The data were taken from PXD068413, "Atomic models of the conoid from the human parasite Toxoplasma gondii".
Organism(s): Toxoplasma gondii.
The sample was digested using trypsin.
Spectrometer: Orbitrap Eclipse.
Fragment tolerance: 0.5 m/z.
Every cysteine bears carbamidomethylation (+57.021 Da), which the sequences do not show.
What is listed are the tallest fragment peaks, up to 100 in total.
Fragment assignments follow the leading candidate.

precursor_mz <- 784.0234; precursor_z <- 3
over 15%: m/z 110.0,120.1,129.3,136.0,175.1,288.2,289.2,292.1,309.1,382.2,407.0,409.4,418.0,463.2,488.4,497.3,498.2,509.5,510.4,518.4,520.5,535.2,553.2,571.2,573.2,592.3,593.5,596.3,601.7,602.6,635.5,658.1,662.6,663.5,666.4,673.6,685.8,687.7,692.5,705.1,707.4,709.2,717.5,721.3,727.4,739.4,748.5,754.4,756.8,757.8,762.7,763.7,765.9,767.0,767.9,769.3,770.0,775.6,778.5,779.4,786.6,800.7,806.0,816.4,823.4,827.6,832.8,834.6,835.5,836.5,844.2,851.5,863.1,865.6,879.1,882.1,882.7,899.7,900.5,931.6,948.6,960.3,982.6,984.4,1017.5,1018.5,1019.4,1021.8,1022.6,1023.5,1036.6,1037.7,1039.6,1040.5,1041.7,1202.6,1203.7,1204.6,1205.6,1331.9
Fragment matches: 175.1 y1 +R; 463.2 y3 +CK; 592.3 y4 +E; 707.4 y5 +D; 835.5 y6 +Q; 982.6 y7 +F; 1039.6 y8 +G; 520.5 y8^2+; 1202.6 y9 +Y; 899.7 y15^2+; 1021.8 y17^2+ +ED; 309.1 b3 +GNH; 553.2 b5 +ED; 721.3 b7 +PA; 834.6 b8 +I; 418.0 b8^2+; 948.6 b9 +N; 518.4 b10^2+ +S; 1022.6 y8-NH3; 535.2 b5-H2O; 816.4 b8-H2O; 1017.5 b10-H2O; 110.0 H immonium; 120.1 F immonium; 136.0 Y immonium; 836.5 y6 M+1
Peptide matches: {"GNHEDPAINSLYGFQDECKR": "almost certain, 99%"}
Molecular formula: C99H148N30O35S | Error: +1.7 ppm | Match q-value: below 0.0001 | Protein match: Serine/threonine-protein phosphatase (TGME49_290170, S8GHS2) | Position in protein: 698-717